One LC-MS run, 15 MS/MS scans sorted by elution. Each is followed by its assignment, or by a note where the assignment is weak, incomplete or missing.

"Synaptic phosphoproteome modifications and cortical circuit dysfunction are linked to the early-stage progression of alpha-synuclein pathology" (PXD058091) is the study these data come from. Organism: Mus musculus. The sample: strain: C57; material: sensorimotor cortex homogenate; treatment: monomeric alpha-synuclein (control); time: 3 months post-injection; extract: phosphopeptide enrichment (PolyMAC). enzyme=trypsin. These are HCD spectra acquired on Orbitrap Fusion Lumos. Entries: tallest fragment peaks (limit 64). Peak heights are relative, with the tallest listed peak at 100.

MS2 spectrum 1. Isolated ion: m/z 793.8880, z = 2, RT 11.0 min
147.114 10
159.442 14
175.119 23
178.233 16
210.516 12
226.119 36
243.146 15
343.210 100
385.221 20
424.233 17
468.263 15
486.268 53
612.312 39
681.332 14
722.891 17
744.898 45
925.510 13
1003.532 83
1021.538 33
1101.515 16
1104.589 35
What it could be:
1) AANKTPPKS(ph)PGDPAR [90%]
Mods: phosphorylation on S9 | Chemical formula: C64H108N21O24P | Backbone bonds with an ion: 5 of 14 | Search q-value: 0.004 | Stretches of unproven order: A1-K4, P6-S9, P10-D12, P13-A14
Peak identities: y3+ 343.210, y10-H3PO4+ 1003.532, b5+ 486.268, prec-H3PO4++ 744.898, y6+ 612.312, y11-H3PO4+ 1104.589, y1+ 175.119, b4+ 385.221, y10+ 1101.515, internal NK 243.146, b5-H2O+ 468.263, y7-H3PO4+ 681.332

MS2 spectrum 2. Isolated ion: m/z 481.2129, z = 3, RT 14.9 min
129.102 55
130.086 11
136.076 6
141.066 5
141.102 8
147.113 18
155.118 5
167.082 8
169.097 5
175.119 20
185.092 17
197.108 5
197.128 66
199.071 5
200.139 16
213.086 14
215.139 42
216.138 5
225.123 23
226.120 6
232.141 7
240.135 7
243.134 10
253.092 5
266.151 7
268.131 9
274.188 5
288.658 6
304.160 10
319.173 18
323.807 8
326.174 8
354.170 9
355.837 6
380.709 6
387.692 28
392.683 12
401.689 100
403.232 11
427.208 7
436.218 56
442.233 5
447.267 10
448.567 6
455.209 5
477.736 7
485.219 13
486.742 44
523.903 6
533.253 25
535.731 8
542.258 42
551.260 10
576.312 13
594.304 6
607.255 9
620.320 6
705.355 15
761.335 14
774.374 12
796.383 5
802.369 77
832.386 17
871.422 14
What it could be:
1) ELETPS(ph)EEKSGR [99%]
Mods: phosphorylation on S6 | Chemical formula: C55H93N16O27P | Backbone bonds with an ion: 8 of 11 | Stretches of unproven order: E1-L2, T4-S6
Peak identities: y8-H3PO4++ 436.218, y9-H3PO4++ 486.742, a2+ 215.139, y7-H3PO4++ 387.692, b2-H2O+ 225.123, y1+ 175.119, y3+ 319.173, y6+ 705.355, y8-H3PO4+ 871.422, y5+ 576.312, y7-H3PO4+ 774.374, y4+ 447.267, b2+ 243.134, y10-H3PO4++ 551.260, b3-H2O+ 354.170, y9++ 535.731, y2+ 232.141, y5++ 288.658

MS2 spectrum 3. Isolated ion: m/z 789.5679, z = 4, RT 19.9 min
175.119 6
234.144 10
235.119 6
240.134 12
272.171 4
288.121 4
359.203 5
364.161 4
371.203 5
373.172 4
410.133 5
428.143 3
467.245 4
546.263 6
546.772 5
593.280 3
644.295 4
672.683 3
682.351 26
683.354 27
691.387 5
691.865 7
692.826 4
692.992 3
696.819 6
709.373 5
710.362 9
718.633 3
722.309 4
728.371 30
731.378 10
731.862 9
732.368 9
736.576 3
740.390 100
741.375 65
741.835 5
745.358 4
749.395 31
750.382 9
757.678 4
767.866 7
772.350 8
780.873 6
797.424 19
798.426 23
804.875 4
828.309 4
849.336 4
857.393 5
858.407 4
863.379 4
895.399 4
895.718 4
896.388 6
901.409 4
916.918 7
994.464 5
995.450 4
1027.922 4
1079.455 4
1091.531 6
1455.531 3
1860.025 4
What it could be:
1) EKDTDSTGS(ph)PDRDGMQPS(ph)PHEPPYHSK [40%]
2) EKDTDS(ph)TGSPDRDGMQPS(ph)PHEPPYHSK [15%]
3) EKDT(ph)DSTGSPDRDGMQPS(ph)PHEPPYHSK [10%]
4) EKDTDST(ph)GSPDRDGMQPS(ph)PHEPPYHSK [5%]
Peak identities (first sequence): y6+ 728.371, b2-H2O+ 240.134, y2+ 234.144, y6-H2O+ 710.362, y9++ 546.263, y9+ 1091.531, y8+ 994.464, y3+ 371.203, b3+ 373.172, b14-H3PO4++ 722.309, b15-NH3++ 828.309

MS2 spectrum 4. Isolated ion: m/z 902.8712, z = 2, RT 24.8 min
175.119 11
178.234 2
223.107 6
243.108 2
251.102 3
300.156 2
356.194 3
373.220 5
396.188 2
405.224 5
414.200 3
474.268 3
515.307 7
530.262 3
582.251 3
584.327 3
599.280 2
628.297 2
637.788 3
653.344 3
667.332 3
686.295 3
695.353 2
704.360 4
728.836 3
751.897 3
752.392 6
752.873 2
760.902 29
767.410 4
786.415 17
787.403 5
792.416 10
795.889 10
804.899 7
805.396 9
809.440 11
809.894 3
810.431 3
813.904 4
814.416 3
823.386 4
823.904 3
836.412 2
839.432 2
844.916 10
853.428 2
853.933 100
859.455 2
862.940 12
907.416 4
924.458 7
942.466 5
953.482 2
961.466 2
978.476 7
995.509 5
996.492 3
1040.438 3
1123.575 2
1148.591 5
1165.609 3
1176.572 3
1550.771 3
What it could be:
1) SYIS(ph)PHSS(ph)PSQTPTR [65%]
2) SYIS(ph)PHS(ph)SPSQTPTR [30%]
Peak identities (first sequence): y7+ 786.415, y1+ 175.119, a2+ 223.107, y9-H3PO4+ 942.466, y3+ 373.220, b6-H3PO4+ 667.332, y3-NH3+ 356.194, y4+ 474.268, y13-H3PO4++ 728.836, b2+ 251.102, y11-H3PO4+ 1176.572, y11++ 637.788, b5-H3PO4+ 530.262, y9+ 1040.438

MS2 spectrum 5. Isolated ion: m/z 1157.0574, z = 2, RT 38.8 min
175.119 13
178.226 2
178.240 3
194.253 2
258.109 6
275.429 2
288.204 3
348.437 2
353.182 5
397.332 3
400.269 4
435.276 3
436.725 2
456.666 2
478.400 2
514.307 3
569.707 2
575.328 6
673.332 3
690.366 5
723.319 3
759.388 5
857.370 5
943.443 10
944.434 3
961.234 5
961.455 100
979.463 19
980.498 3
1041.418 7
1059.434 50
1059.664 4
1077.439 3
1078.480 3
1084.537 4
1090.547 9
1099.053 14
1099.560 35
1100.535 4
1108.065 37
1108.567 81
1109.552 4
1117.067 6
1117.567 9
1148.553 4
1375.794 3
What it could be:
1) EQLMNSSLGSGTASLRS(ph)NPKR [25%]
2) EQLMNSSLGSGTAS(ph)LRSNPKR [20%]
3) EQLMNSSLGS(ph)GTASLRSNPKR [10%]
4) EQLMNS(ph)SLGSGTASLRSNPKR [10%]
Peak identities (first sequence): y9+ 1108.567, prec-H3PO4++ 1108.065, y1+ 175.119, y9-H2O+ 1090.547, b2+ 258.109, b3-H2O+ 353.182, prec-NH3++ 1148.553, y3+ 400.269, y4+ 514.307

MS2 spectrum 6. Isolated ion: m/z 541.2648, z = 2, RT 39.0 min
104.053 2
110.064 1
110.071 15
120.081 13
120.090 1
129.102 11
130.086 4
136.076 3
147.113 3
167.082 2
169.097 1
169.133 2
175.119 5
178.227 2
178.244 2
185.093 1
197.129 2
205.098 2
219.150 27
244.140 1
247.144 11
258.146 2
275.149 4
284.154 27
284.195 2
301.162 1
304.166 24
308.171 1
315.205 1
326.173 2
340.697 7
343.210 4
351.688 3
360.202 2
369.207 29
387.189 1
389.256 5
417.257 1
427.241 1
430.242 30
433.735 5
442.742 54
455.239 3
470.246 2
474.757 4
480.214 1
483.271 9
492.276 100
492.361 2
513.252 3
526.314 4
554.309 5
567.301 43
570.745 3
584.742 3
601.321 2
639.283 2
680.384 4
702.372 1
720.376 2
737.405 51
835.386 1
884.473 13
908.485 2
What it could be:
1) VFGLHSVS(ph)R [85%]
2) VFGLHS(ph)VSR [15%]
Mods: phosphorylation on S8 | Chemical formula: C45H73N14O15P | Backbone bonds with an ion: 4 of 8 | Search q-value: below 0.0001 | Stretches of unproven order: V1-F2, L4-H5, S6-S8
Peak identities (first sequence): prec-H3PO4++ 492.276, y8-H3PO4++ 442.742, y7-H3PO4+ 737.405, y5-H3PO4+ 567.301, y4-H3PO4+ 430.242, y7-H3PO4++ 369.207, a2+ 219.150, y5-H3PO4++ 284.154, b3+ 304.166, immonium H 110.071, immonium F 120.081, y8-H3PO4+ 884.473, b2+ 247.144, y6-H3PO4++ 340.697, b5+ 554.309, y1+ 175.119, y6-H3PO4+ 680.384, y3-H3PO4+ 343.210, a5+ 526.314, internal FGLH 455.239, internal FG 205.098, y7+ 835.386, internal GLH 308.171, y2-H3PO4+ 244.140

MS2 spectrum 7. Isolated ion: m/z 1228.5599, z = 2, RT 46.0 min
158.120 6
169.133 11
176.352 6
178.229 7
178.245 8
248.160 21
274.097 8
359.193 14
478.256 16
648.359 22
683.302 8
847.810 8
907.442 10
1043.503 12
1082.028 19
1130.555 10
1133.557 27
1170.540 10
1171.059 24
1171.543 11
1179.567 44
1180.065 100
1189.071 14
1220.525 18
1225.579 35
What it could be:
1) GESPVTADVSRGS(ph)PEC(cam)VGLTETK [35%]
2) GES(ph)PVTADVSRGSPEC(cam)VGLTETK [15%]
Peak identities (first sequence): prec-H3PO4++ 13C 1180.065, prec-H3PO4++ 1179.567, b13-H3PO4+ 1225.579, y10+ 1133.557, y6+ 648.359, y2+ 248.160, y4+ 478.256, y3-H2O+ 359.193, y8+ 907.442

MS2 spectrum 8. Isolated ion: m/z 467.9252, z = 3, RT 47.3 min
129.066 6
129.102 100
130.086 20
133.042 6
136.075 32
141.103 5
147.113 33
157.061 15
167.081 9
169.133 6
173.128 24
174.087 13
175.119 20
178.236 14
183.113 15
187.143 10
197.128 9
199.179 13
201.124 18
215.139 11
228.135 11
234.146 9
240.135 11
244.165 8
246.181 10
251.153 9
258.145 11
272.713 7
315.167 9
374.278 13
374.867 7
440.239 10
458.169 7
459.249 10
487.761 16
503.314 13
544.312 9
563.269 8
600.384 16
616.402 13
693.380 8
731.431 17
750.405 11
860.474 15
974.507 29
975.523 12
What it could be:
1) NSLLNEDLEKVK [99%]
Mods: none | Chemical formula: C60H104N16O22 | Backbone bonds with an ion: 9 of 11 | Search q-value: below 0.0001 | Stretches of unproven order: N1-L3
Peak identities: y1-H2O+ 129.102, y1+ 147.113, y8+ 974.507, y1-NH3+ 130.086, y6+ 731.431, y8++ 487.761, y7+ 860.474, a2+ 174.087, y5+ 616.402, y4+ 503.314, y3+ 374.278, y2+ 246.181, b3+ 315.167, y9++ 544.312

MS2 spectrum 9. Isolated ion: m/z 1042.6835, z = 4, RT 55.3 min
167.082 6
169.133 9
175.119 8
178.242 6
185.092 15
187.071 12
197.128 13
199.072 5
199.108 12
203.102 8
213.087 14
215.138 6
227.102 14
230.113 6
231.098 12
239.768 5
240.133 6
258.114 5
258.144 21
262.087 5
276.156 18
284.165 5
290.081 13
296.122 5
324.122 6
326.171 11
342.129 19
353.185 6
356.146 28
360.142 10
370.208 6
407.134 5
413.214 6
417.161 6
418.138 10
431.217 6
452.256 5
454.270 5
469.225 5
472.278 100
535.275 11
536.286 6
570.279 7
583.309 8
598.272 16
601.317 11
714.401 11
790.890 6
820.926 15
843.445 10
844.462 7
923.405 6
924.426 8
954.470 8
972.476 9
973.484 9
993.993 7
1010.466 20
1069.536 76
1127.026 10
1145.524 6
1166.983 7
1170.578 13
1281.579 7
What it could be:
1) ETEVSKGS(ph)AES(ph)PDEGITTTEGEGEC(cam)EQTPEELEPVEK [30%]
2) ETEVS(ph)KGSAES(ph)PDEGITTTEGEGEC(cam)EQTPEELEPVEK [25%]
3) ETEVSKGSAES(ph)PDEGIT(ph)TTEGEGEC(cam)EQTPEELEPVEK [5%]
4) ETEVSKGSAES(ph)PDEGITT(ph)TEGEGEC(cam)EQTPEELEPVEK [5%]
Peak identities (first sequence): y4+ 472.278, y9+ 1069.536, internal PEE 356.146, y2-H2O+ 258.144, b3-H2O+ 342.129, y2+ 276.156, internal PEELE 598.272, b2-H2O+ 213.087, internal PE 227.102, internal EC(cam) 290.081, y10+ 1170.578, internal PV 197.128, internal EG 187.071, b2+ 231.098, internal TP 199.108, y5+ 601.317, y9++ 535.275, internal EPV 326.171, y6+ 714.401, internal C(cam)EQ 418.138, b3+ 360.142, y7+ 843.445, y8+ 13C 973.484, internal PV-CO 169.133, y8+ 972.476, y5-H2O+ 583.309, y8-H2O+ 954.470, a2+ 203.102, y23++ 1281.579, internal IT 215.138, internal QT 230.113, y7-H2O++ 413.214, internal TEGE 417.161, internal EC(cam)-CO 262.087, y4-H2O+ 454.270

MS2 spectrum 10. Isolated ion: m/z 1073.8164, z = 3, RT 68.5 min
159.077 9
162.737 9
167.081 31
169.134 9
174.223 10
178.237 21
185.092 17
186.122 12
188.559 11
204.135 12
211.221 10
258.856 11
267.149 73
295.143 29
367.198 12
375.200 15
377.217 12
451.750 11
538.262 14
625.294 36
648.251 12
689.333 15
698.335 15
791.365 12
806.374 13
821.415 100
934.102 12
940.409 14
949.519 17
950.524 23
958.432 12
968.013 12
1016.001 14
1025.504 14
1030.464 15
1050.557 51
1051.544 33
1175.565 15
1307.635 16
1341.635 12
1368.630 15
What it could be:
1) FFTTGSDSESESSLS(ph)GEELVTKPVSGNYGK [20%]
2) FFTTGSDSESESS(ph)LSGEELVTKPVSGNYGK [10%]
3) FFTTGS(ph)DSESESSLSGEELVTKPVSGNYGK [10%]
4) FFTTGSDS(ph)ESESSLSGEELVTKPVSGNYGK [10%]
Peak identities (first sequence): y8+ 821.415, a2+ 267.149, y10+ 1050.557, y6+ 625.294, b2+ 295.143, y9+ 949.519, y5+ 538.262, y3+ 367.198, y2+ 204.135, y2-H2O+ 186.122, internal TG 159.077

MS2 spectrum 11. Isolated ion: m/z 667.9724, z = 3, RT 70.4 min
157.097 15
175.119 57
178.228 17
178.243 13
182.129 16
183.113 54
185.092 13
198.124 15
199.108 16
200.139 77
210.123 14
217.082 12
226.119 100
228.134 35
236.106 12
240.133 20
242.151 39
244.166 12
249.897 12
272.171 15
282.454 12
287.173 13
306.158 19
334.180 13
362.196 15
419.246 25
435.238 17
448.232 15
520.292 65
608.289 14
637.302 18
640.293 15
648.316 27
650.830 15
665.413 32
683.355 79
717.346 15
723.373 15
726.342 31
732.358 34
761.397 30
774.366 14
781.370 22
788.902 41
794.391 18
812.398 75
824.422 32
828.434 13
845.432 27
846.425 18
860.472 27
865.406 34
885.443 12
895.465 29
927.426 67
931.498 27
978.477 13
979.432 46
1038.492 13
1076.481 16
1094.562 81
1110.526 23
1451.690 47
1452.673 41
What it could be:
1) QVPQPSSAS(ph)LDEYTLMR [35%]
2) QVPQPSS(ph)ASLDEYTLMR [30%]
3) QVPQPS(ph)SASLDEYTLMR [30%]
Peak identities (first sequence): y5+ 683.355, a2+ 200.139, y6+ 812.398, y7+ 927.426, y4+ 520.292, y1+ 175.119, y13-H3PO4+ 1451.690, b2+ 228.134, y13-H3PO4++ 726.342, y3+ 419.246, y2+ 306.158, y6-H2O+ 794.391, b4-H2O+ 435.238, y3++ 210.123

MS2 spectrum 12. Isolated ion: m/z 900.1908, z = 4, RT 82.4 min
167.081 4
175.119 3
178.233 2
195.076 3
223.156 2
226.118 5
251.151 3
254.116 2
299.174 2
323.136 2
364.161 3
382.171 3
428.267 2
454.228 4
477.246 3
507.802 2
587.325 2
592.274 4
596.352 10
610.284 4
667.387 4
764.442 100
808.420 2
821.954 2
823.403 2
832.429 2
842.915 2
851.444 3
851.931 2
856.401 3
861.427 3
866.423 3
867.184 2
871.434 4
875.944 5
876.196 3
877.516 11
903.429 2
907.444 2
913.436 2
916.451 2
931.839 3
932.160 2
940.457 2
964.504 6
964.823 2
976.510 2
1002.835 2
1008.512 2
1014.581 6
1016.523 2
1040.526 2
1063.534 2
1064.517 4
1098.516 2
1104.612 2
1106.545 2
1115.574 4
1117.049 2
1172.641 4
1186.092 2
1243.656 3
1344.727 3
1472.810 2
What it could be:
1) SS(ph)PQLDPLRKS(ph)PTMEQAVQTASAHLPAPAPVGR [50%]
2) S(ph)SPQLDPLRKS(ph)PTMEQAVQTASAHLPAPAPVGR [35%]
3) SS(ph)PQLDPLRKSPT(ph)MEQAVQTASAHLPAPAPVGR [5%]
4) S(ph)SPQLDPLRKSPT(ph)MEQAVQTASAHLPAPAPVGR [5%]
Peak identities (first sequence): y8+ 764.442, y9+ 877.516, y6+ 596.352, y10+ 1014.581, internal PQ 226.118, y7+ 667.387, internal PQLD 454.228, b6-H3PO4+ 610.284, y12+ 1172.641, internal HL 251.151, y14+ 1344.727, b4-H3PO4+ 382.171, y1+ 175.119, b10-H3PO4+ 1104.612, y10++ 507.802, y15+ 1472.810, y4+ 428.267, internal HL-CO 223.156, y22-NH3++ 1106.545, b3-H3PO4+ 254.116, b9-H3PO4+ 976.510, y17++ 821.954

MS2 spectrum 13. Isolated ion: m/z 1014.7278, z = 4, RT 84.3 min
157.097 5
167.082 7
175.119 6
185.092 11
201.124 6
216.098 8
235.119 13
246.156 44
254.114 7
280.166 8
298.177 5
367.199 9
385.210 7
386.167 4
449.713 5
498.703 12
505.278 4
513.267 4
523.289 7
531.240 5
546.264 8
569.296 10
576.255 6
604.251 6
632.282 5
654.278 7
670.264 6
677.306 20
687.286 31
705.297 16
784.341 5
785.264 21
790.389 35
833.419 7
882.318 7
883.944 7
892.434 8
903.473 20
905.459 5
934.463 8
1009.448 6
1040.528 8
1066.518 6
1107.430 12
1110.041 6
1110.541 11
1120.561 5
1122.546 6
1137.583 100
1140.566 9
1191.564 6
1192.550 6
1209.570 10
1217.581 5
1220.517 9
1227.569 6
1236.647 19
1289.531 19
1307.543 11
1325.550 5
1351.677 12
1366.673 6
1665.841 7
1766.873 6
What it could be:
1) EPS(ph)GNHTPPQLSPSLSQSTYTTGGSLDVPHIIMQGDAR [75%]
2) EPSGNHT(ph)PPQLSPSLSQSTYTTGGSLDVPHIIMQGDAR [25%]
Peak identities (first sequence): y10+ 1137.583, y2+ 246.156, y7+ 790.389, b7-H2O+ 785.264, y8+ 903.473, y6+ 677.306, y11+ 1236.647, b7-H3PO4+ 705.297, internal PH 235.119, b10-H2O+ 1107.430, y12+ 1351.677, y21++ 13C 1110.541, b12-H2O+ 1307.543, internal SP 185.092, y10++ 569.296, b11-H2O+ 1220.517, internal LSP-H2O 280.166, y18++ 934.463, internal SQ 216.098, y9+ 1040.528, y5+ 546.264, b8-H2O+ 882.318, y16+ 1665.841, internal PPQLS 523.289, internal SP-H2O 167.082, y17++ 883.944, internal LSPS 385.210, y16++ 833.419, b12-H2O++ 654.278, internal LS 201.124, y20++ 1066.518, b12-H3PO4+ 1227.569, b6-H3PO4+ 604.251, y21++ 1110.041, y17+ 1766.873, y1+ 175.119, internal LSP 298.177, internal SP-CO 157.097, b12+ 1325.550, y10-NH3+ 1120.561, y23++ 1217.581, internal PSLSQ 513.267

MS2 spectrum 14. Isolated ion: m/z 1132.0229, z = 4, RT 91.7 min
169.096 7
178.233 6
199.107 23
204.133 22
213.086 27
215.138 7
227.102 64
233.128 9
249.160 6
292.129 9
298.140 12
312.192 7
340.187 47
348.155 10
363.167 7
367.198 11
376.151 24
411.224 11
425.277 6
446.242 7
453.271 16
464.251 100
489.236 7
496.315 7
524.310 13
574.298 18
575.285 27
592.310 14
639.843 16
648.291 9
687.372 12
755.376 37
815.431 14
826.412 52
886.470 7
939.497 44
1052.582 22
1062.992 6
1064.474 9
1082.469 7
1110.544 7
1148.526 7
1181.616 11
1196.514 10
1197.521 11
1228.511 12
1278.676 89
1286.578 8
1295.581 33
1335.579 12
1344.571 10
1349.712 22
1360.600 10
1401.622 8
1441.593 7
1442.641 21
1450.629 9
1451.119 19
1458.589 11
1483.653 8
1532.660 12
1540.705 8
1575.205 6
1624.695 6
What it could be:
1) ITDFGMC(cam)KENVFPGS(ph)TTRTFC(cam)GTPDYIAPEIIAYQPYGK [30%]
2) ITDFGMC(cam)KENVFPGSTTRTFC(cam)GT(ph)PDYIAPEIIAYQPYGK [25%]
3) ITDFGMC(cam)KENVFPGSTTRT(ph)FC(cam)GTPDYIAPEIIAYQPYGK [15%]
4) ITDFGMC(cam)KENVFPGST(ph)TRTFC(cam)GTPDYIAPEIIAYQPYGK [15%]
Peak identities (first sequence): y4+ 464.251, y11+ 1278.676, internal PE 227.102, y7+ 826.412, internal PEI 340.187, y8+ 939.497, y6+ 755.376, b11+ 1295.581, y5-NH3+ 575.285, internal PD 213.086, internal PDY 376.151, internal TP 199.107, y2+ 204.133, y12+ 1349.712, y9+ 1052.582, b12+ 1442.641, b25++ 13C 1451.119, y11++ 639.843, internal PEII 453.271, y5+ 592.310, internal PEIIA 524.310, internal PEIIAY 687.372, internal APE 298.140, b23-H2O++ 1335.579, y3+ 367.198, b10+ 13C 1197.521, y10+ 1181.616, internal IAPE 411.224, b23++ 1344.571, b10+ 1196.514, internal YQ 292.129, b25++ 1450.629, b11++ 648.291, b25-H3PO4++ 1401.622, b9+ 1082.469, y4-H2O+ 446.242, b25-H2O++ 1441.593, internal AP 169.096, y30+++ 1148.526, b2+ 215.138, internal AYQ 363.167, internal PDYI 489.236, b28-H3PO4++ 1575.205, b19-H3PO4++ 1062.992

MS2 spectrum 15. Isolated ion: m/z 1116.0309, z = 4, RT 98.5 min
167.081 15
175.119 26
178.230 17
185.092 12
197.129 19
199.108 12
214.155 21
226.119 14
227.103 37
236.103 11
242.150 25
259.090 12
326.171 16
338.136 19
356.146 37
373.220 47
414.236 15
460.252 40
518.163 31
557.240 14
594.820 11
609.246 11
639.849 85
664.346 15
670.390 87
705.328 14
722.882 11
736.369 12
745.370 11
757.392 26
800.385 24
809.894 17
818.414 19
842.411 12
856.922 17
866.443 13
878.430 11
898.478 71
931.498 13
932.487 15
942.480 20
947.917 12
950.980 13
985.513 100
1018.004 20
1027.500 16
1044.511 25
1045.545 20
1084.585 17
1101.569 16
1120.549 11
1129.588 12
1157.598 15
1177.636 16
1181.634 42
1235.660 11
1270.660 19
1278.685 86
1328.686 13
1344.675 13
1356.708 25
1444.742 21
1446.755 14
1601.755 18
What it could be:
1) QLTAC(cam)PELPHNVQEILGLAQPEEPSS(ph)PS(ph)PPVSPMPLSPTR [65%]
2) QLTAC(cam)PELPHNVQEILGLAQPEEPS(ph)SPS(ph)PPVSPMPLSPTR [20%]
Peak identities (first sequence): y9+ 985.513, y6+ 670.390, y12+ 1278.685, y12++ 639.849, y8+ 898.478, y3+ 373.220, y11+ 1181.634, y4+ 460.252, internal PE 227.103, internal PEE 356.146, y1+ 175.119, b2+ 242.150, b14-H2O++ 800.385, a2+ 214.155, internal PEE-H2O 338.136, internal PV 197.129, b15-H2O++ 856.922, y10+ 1084.585, b3-NH3+ 326.171, internal PS-H2O 167.081, b4+ 414.236, internal PHNVQE 705.328, b5-NH3+ 557.240, internal QP 226.119, b17++ 950.980, internal PT 199.108, internal EE 259.090, internal PS 185.092, y14-H3PO4++ 722.882